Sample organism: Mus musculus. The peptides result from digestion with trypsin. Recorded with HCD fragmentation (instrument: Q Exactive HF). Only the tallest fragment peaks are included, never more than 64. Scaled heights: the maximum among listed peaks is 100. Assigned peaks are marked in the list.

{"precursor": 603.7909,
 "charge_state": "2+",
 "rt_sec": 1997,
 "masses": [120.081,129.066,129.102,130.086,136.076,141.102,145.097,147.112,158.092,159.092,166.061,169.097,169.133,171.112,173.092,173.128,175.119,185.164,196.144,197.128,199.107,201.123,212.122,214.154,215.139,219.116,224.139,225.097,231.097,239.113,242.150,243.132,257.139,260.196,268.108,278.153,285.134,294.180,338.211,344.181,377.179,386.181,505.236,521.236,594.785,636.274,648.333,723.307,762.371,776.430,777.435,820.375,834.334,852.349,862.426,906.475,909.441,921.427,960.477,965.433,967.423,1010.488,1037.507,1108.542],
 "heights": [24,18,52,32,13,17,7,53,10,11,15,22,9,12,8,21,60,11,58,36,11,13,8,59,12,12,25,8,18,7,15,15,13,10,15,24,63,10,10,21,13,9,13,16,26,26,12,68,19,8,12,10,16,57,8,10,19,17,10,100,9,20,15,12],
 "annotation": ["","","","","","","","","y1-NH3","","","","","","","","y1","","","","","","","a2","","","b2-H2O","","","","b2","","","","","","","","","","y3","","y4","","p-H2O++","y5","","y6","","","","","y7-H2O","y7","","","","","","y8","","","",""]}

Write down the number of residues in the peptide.
Residues: 10.

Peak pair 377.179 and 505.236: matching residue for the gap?
It works out to 128.057, which fits glutamine (Q) (residue mass 128.059).

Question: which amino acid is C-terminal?
Arginine, i.e. R.

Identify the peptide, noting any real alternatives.
QILESMQSDR [0.99]

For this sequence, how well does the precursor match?
The error is -3.1 ppm, given a calculated m/z of 603.7928.

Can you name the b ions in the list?
b2.

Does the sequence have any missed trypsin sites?
None.